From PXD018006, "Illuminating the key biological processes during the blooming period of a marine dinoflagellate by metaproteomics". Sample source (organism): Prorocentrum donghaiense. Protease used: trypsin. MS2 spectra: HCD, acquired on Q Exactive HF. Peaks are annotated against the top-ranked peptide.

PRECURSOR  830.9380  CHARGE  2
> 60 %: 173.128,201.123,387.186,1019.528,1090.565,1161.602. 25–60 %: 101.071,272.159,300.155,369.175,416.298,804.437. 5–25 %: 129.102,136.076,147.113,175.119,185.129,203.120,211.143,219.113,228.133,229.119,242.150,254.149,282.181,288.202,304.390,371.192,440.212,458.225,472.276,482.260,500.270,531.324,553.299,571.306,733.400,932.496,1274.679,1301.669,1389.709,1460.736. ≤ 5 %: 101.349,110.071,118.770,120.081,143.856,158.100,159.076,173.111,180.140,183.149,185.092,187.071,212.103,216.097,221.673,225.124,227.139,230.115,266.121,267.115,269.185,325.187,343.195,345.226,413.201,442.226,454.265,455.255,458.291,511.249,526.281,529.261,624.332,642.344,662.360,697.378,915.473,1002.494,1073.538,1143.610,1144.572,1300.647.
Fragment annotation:
  175.12 y1
  288.20 y2
  416.30 y3
  531.32 y4
  662.36 y5
  733.40 y6
  804.44 y7
  932.50 y8
  1019.53 y9
  1090.57 y10
  1161.60 y11
  1274.68 y12
  1389.71 y13
  1460.74 y14
  201.12 b2
  272.16 b3
  387.19 b4
  500.27 b5
  571.31 b6
  642.34 b7
  915.47 y8-NH3
  1002.49 y9-NH3
  1073.54 y10-NH3
  1144.57 y11-NH3
  254.15 b3-H2O
  369.18 b4-H2O
  482.26 b5-H2O
  553.30 b6-H2O
  624.33 b7-H2O
  173.13 a2
  472.28 a5
  159.08 AS internal
  185.13 LA internal
  187.07 AD internal
  216.10 SQ internal
  229.12 DL internal
  300.16 LAD internal
  343.20 LAAS internal
  371.19 ADLA internal
  101.07 Imm-Q
Suggested sequence: SLADLAASQAAMDKLR (prob. 0.99)
Mods: none; Monoisotopic mass: 1659.8614 Da; Mass error: +0.0 ppm; Bond coverage: 14 of 15